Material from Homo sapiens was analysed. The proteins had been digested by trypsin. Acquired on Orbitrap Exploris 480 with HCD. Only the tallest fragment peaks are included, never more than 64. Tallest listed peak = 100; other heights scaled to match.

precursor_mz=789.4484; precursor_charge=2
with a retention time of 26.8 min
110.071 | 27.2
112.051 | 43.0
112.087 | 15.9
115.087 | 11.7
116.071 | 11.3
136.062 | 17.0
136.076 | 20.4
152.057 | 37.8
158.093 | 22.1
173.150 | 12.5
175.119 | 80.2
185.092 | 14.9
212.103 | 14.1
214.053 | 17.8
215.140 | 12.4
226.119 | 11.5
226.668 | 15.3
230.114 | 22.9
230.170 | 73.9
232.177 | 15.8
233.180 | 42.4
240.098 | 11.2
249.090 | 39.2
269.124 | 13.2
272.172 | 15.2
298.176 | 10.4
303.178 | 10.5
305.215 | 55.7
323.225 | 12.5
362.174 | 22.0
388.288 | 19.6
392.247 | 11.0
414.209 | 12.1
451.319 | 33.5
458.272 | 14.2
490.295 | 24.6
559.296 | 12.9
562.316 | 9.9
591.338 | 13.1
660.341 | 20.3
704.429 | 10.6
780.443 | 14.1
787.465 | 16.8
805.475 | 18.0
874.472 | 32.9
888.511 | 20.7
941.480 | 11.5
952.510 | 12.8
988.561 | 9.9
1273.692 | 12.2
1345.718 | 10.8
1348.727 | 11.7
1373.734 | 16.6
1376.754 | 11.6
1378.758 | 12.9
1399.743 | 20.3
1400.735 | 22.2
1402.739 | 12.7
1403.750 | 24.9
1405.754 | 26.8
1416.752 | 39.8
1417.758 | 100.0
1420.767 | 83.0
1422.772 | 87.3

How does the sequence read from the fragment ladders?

Converting the precursor at m/z 789.4484 (2+) to neutral mass gives 1576.882 Da.

Reading from the C-terminal end, the y series starts at water plus a proton (19.018):
y1 175.119: +156.101 = R
y2 303.178: +128.059 = Q
y4 559.296: +256.118 = tentatively Q + Q
y5 660.341: +101.045 = T
y7 874.472: +214.131 = a gap that may be L/I + T (this step gives no order)
Spacing between the final y ion and MH+: 703.42 = a stretch of undetermined residues

The b-ion series, read from the N-terminus, with a start of 1.007 (one proton):
b2 490.295: +489.288 = a gap that may be A + N, or G + Q, after taking off the terminal +304.21 (this step gives no order)
b3 591.338: +101.043 = T
b4 704.429: +113.091 = L/I
b5 805.475: +101.046 = T

Given the precursor mass, the b ion at 805.475 and the y ion at 660.341 break bonds that are 113.08 apart: L/I

These steps get as far as <gap 489.288>TLTLT<gap 256.118>QR, leaving the gaps open. Mass does not tell L from I, so L stands for either.

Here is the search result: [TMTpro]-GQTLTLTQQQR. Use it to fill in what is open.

The gap of 489.288 is [TMTpro]-GQ, calculated 489.287.
The gap of 256.118 is QQ, calculated 256.117.
Whole peptide: calculated 1576.886 Da, measured 1576.882.

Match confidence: confident, 99%
Peak identities:
- y1, 175.119
- y2, 303.178
- y4, 559.296
- y5, 660.341
- y7, 874.472
- b2, 490.295
- b3, 591.338
- b4, 704.429
- b5, 805.475
- y1-NH3, 158.093
- y3-NH3, 414.209
- b5-H2O, 787.465
- precursor-H2O^2, 780.443
- imm. R-NH3, 112.087
- intact tag, 305.215